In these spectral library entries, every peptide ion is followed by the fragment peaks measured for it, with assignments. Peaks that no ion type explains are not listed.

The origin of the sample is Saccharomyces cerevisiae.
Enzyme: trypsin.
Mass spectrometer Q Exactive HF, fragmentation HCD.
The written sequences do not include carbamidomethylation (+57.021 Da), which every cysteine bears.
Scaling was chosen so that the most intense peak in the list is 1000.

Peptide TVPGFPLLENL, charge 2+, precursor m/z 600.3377
120.081 ... 168 = F immonium
132.102 ... 162 = y1
173.129 ... 1000 = a2
201.124 ... 253 = b2
228.133 ... 56 = y2-18
229.118 ... 193 = y2-17
246.145 ... 251 = y2
302.150 ... 316 = internal-PGF
324.229 ... 169 = internal-PLL
357.178 ... 103 = y3-18
358.163 ... 98 = y3-17
375.189 ... 64 = y3
399.202 ... 122 = internal-PGFP
415.232 ... 38 = internal-GFPL
453.274 ... 176 = internal-PLLE
471.247 ... 39 = y4-17
488.271 ... 33 = y4
512.288 ... 497 = internal-PGFPL
567.315 ... 68 = internal-PLLEN
625.372 ... 434 = internal-PGFPLL
681.384 ... 33 = y6-17
698.411 ... 181 = y6
999.553 ... 161 = y9
Probability: 99%

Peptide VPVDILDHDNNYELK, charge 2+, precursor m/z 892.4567
110.072 ... 487 = H immonium
129.103 ... 1000 = y1-18
130.087 ... 421 = y1-17
136.076 ... 618 = Y immonium
147.113 ... 785 = y1
169.133 ... 486 = a2
197.129 ... 801 = b2
260.198 ... 452 = y2
312.155 ... 618 = internal-PVD
411.224 ... 454 = b4
425.241 ... 384 = internal-PVDI
744.855 ... 276 = y12(2+)
842.914 ... 989 = y14(2+)
883.944 ... 588 = precursor-17(2+)
895.412 ... 261 = y7
1032.474 ... 571 = y8
1147.507 ... 545 = y9
1260.589 ... 532 = y10
1524.690 ... 255 = b13
1587.762 ... 262 = y13
Probability: 90%

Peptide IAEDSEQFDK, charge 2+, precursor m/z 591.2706
120.081 ... 72 = F immonium
129.103 ... 197 = y1-18
130.087 ... 68 = y1-17
147.113 ... 151 = y1
157.134 ... 746 = a2
173.092 ... 90 = internal-AE-28
185.129 ... 591 = b2
189.087 ... 238 = internal-SE-28
199.072 ... 77 = internal-SE-18
201.087 ... 156 = internal-AE
203.068 ... 61 = internal-DS
217.082 ... 210 = internal-SE
227.066 ... 53 = internal-ED-18
245.077 ... 53 = internal-ED
258.109 ... 57 = internal-EQ
262.140 ... 137 = y2
314.099 ... 117 = internal-EDS-18
332.109 ... 110 = internal-EDS
345.141 ... 58 = internal-SEQ
391.159 ... 55 = internal-QFD
409.208 ... 304 = y3
460.168 ... 72 = internal-DSEQ
519.256 ... 75 = y4-18
520.244 ... 145 = y4-17
537.269 ... 193 = y4
666.309 ... 117 = y5
753.342 ... 382 = y6
868.369 ... 497 = y7
979.401 ... 204 = y8-18
997.412 ... 824 = y8
1068.450 ... 1000 = y9
Probability: 99%

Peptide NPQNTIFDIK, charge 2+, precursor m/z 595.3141
120.081 ... 614 = F immonium
129.103 ... 1000 = y1-18
130.087 ... 425 = y1-17
147.113 ... 857 = y1
195.076 ... 141 = b2-17
260.197 ... 878 = y2
375.225 ... 182 = y3
522.293 ... 454 = y4
529.781 ... 111 = y9-17(2+)
538.298 ... 240 = y9(2+)
635.377 ... 214 = y5
736.428 ... 153 = y6
850.469 ... 577 = y7
912.421 ... 115 = b8-18
961.498 ... 208 = y8-17
978.523 ... 170 = y8
Probability: 99%

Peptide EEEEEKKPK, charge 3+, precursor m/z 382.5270
129.103 ... 1000 = y1-18
130.086 ... 75 = y1-17
147.113 ... 224 = y1
226.155 ... 224 = y2-18
231.097 ... 114 = a2
241.082 ... 475 = b2-18
242.171 ... 76 = y4-17(2+)
244.165 ... 400 = y2
250.682 ... 94 = y4(2+)
259.093 ... 97 = b2
306.198 ... 211 = y5-18(2+)
315.203 ... 85 = y5(2+)
370.124 ... 84 = b3-18
370.717 ... 322 = y6-18(2+)
372.261 ... 206 = y3
376.526 ... 83 = precursor-18(3+)
435.241 ... 480 = y7-18(2+)
444.244 ... 94 = y7(2+)
499.763 ... 306 = y8-18(2+)
508.767 ... 95 = y8(2+)
Probability: 99%